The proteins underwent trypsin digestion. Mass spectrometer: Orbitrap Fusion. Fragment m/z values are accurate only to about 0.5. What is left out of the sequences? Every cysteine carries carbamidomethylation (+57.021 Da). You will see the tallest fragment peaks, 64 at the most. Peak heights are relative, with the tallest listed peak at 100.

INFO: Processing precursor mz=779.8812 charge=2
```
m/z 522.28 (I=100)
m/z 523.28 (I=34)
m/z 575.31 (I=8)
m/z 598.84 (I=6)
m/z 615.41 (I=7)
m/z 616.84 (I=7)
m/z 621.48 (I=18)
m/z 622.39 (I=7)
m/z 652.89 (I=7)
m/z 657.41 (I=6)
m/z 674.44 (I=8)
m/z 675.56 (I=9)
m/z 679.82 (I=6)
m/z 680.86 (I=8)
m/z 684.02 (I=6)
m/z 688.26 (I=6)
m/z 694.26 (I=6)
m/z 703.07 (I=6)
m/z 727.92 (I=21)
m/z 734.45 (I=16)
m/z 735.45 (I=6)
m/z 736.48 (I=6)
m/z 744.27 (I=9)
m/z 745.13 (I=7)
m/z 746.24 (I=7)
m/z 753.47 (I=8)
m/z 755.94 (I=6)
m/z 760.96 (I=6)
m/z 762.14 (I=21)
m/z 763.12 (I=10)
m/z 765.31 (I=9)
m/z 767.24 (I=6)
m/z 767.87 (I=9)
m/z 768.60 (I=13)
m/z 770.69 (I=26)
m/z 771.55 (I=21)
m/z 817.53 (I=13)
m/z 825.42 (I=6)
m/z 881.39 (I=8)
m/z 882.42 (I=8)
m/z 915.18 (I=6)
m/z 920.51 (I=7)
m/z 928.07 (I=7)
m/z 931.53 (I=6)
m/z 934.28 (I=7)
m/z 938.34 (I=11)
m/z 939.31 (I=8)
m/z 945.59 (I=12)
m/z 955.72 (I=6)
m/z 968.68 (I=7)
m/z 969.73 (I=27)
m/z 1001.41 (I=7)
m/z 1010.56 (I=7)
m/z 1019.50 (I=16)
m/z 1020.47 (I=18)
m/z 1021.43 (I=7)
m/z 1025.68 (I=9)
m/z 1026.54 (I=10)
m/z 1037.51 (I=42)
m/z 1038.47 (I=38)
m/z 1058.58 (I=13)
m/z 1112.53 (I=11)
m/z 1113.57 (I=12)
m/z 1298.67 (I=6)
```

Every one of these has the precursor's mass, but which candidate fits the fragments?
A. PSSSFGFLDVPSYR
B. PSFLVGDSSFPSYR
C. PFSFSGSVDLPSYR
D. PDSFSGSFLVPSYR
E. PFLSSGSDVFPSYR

D, i.e. PDSFSGSFLVPSYR. Looking at matched b and y ions, we get 6 for A, 4 for B, 3 for C, 10 for D and 4 for E.

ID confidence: 0.99
Explained peaks: 522.28 [y4]; 523.28 [y4 isotope]; 621.48 [y5]; 622.39 [y5 isotope]; 734.45 [y6]; 735.45 [y6 isotope]; 825.42 [b8]; 881.39 [y7]; 920.51 [b9-H2O]; 938.34 [b9]; 939.31 [b9 isotope]; 968.68 [y8]; 1019.50 [b10-H2O]; 1025.68 [y9]; 1037.51 [b10]; 1112.53 [y10]